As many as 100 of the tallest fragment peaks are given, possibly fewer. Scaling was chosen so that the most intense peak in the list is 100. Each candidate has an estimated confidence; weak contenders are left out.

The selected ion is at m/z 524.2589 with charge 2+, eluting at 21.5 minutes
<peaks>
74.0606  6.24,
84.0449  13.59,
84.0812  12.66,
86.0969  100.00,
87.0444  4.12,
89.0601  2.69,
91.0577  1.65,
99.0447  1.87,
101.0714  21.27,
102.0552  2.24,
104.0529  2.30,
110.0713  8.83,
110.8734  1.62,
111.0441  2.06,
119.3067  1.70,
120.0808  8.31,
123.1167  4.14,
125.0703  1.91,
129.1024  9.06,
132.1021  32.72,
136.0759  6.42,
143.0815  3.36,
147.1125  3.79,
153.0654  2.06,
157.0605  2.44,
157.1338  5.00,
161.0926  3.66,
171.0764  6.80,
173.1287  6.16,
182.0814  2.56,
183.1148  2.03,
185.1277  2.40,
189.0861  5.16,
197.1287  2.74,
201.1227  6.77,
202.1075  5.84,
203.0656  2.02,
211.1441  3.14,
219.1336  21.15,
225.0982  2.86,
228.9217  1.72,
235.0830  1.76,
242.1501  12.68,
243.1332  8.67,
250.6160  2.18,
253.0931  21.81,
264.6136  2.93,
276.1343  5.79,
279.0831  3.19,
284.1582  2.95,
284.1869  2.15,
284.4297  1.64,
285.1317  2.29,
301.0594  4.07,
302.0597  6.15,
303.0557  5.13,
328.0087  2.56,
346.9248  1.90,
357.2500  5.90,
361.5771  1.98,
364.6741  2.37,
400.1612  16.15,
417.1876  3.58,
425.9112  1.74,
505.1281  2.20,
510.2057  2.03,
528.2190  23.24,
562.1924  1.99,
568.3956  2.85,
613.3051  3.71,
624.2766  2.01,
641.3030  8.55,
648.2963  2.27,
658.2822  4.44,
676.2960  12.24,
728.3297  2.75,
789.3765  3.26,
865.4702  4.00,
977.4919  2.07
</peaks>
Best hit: DHFQLSTSL (confidence 99%)
Modified residues: none
Elemental formula: C46H70N12O16
Mass error: -0.0 ppm
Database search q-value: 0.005
Protein: Rho guanine nucleotide exchange factor 5 (ARHGEF5, Q12774)
Position in protein: 1198-1206
Annotated peaks: {"y1": 132.1021, "y2": 219.1336, "b2": 253.0931, "b3": 400.1612, "b4": 528.2190, "b4^2": 264.6136, "b5": 641.3030, "b6": 728.3297, "b6^2": 364.6741, "y2-H2O": 201.1227, "b2-H2O": 235.0830, "b4-H2O": 510.2057, "b5-NH3": 624.2766, "a2": 225.0982, "a5": 613.3051, "ST-CO internal": 161.0926, "ST-H2O internal": 171.0764, "ST internal": 189.0861, "QL internal": 242.1501, "FQ internal": 276.1343, "HF internal": 285.1317, "imm T": 74.0606, "imm Q-NH3": 84.0449, "imm L/I": 86.0969, "imm Q": 101.0714, "imm H": 110.0713, "imm F": 120.0808}

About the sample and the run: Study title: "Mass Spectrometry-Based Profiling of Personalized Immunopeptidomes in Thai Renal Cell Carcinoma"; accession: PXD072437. Organism of origin: Homo sapiens. Sample details: material: kidney tumour tissue; clinical group: renal cell carcinoma; extract: HLA class I immunopeptides (W6/32 immunoprecipitation); fraction: 4. These peptides were analyzed without prior protease digestion. Which instrument? Q Exactive HF.